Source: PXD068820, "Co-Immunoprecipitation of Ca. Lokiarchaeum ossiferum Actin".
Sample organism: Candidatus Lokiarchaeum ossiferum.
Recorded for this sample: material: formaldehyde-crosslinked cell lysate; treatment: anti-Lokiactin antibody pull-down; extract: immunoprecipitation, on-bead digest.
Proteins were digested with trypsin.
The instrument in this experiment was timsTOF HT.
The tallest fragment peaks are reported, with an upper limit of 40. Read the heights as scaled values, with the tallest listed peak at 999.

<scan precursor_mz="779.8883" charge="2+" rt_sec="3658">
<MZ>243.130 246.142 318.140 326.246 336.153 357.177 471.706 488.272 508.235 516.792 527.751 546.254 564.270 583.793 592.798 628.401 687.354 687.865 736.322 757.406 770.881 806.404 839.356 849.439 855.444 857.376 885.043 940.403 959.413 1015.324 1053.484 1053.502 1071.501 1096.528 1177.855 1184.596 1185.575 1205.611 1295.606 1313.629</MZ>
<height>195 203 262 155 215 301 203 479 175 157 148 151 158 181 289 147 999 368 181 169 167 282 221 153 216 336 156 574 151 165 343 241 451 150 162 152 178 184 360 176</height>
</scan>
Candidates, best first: {"ATYATSDFTLLELN": "90%"}
Elemental formula: C70H107N15O25; Theoretical neutral mass: 1557.7563 Da; Backbone bonds with an ion: 6 of 13; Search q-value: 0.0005; Peptide ends: one end was not made by the enzyme; Order not shown by the fragments: A1-Y3, A4-T5, S6-F8, T9-L10, L13-N14
Fragment matches:
| m/z | ion |
|---|---|
| 246.142 | y2 |
| 488.272 | y4 |
| 336.153 | b3 |
| 508.235 | b5 |
| 857.376 | b8 |
| 1071.501 | b10 |
| 1184.596 | b11 |
| 1313.629 | b12 |
| 357.177 | y3-18 |
| 1205.611 | y11-18 |
| 318.140 | b3-18 |
| 839.356 | b8-18 |
| 940.403 | b9-18 |
| 1053.484 | b10-18 |
| 1295.606 | b12-18 |
| 770.881 | precursor-18^2+ |